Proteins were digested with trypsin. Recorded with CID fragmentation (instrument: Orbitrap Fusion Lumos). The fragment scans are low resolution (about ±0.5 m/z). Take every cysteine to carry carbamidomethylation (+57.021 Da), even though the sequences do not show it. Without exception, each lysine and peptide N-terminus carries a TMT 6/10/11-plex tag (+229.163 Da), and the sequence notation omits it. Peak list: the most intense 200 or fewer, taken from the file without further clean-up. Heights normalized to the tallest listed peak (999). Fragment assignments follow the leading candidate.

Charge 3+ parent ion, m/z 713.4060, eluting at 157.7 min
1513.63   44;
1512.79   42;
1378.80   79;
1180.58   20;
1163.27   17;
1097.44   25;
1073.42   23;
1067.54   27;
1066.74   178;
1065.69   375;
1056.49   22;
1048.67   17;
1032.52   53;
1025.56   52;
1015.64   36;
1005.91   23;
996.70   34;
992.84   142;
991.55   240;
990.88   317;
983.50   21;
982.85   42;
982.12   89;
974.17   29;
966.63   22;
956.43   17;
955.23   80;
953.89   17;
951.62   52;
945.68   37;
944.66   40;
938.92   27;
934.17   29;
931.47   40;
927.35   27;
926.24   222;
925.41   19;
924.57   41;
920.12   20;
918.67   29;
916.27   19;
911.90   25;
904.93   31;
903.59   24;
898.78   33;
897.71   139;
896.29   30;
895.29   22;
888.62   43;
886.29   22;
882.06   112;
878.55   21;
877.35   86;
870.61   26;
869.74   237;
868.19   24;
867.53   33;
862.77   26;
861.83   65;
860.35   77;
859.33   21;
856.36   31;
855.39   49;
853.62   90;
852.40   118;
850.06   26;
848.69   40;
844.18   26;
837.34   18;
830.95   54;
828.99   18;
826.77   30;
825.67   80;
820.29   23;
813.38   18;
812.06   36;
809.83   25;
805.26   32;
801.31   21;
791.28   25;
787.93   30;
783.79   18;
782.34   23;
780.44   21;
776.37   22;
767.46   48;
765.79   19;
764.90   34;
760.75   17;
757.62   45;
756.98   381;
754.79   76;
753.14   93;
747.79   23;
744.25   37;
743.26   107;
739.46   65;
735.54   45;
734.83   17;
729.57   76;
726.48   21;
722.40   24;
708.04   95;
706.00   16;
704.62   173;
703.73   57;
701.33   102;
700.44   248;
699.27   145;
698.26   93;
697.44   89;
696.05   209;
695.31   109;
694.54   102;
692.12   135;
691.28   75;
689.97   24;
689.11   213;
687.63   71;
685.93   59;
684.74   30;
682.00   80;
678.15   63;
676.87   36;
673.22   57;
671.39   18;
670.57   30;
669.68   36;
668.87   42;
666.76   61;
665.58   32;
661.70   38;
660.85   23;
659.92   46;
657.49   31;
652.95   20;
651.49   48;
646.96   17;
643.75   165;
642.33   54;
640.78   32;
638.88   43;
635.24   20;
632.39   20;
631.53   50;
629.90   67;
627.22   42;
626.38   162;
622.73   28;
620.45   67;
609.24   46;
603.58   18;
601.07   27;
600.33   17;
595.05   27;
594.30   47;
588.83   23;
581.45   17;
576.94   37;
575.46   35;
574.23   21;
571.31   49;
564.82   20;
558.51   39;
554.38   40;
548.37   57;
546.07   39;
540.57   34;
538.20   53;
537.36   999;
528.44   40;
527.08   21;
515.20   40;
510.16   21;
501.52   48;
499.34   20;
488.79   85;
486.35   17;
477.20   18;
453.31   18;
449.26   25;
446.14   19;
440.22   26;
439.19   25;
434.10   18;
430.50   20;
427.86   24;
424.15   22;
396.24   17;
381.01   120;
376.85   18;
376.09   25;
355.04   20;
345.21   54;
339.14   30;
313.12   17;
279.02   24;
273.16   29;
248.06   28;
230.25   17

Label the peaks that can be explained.
626.38 → y5
739.46 → y6 +I
852.40 → y7 +L
951.62 → y8 +V
1065.69 → y9 +N
1378.80 → y12 +PTD
897.71 → y16²⁺
345.21 → b1 +D
381.01 → b5²⁺
537.36 → b8²⁺ +PTD
643.75 → b10²⁺ +NV
700.44 → b11²⁺ +L
1512.79 → b12 +I
756.98 → b12²⁺
869.74 → b14²⁺ +PQ
926.24 → b15²⁺ +L
743.26 → b5-NH3
627.22 → y5 13C
744.25 → b5-NH3 13C
1066.74 → y9 13C
1513.63 → b12 13C

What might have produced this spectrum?
DATSRPTDNVLIPQLIR - very high

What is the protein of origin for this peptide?
SEC63 homolog, protein translocation regulator (Sec63, A0A8I5ZYJ9), residues 263 to 279.

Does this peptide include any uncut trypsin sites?
Count: 0.